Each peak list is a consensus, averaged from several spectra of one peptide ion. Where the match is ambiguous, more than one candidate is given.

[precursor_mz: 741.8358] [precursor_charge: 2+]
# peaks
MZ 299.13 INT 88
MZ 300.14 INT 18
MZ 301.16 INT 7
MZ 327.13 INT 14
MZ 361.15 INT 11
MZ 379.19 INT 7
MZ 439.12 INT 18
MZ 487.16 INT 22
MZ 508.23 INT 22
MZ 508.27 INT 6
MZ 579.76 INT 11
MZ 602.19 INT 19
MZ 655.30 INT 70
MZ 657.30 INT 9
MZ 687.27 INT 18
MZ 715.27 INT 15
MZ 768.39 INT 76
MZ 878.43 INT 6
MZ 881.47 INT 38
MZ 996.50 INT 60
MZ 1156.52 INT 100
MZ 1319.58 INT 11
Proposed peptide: YYC[Carbamidomethyl]DILFETMK
Confidence: 99%
Modified residues: carbamidomethylation on C3
Chemical formula: C68H99N13O20S2
Calculated monoisotopic mass: 1481.6571 Da
Intensity explained: 89%
Bond coverage: 8 of 10
Identified fragments:
a2 299.13
b2 327.13
y3 379.19
int. YC[Carbamidomethyl]D 439.12
b3 487.16
y4 508.23
b4 602.19
y5 655.30
a5 687.27
b5 715.27
y6 768.39
y7 881.47
y8 996.50
y9 1156.52
y10 1319.58

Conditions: Sample: Zea mays. For these spectra the fragmentation method was CID.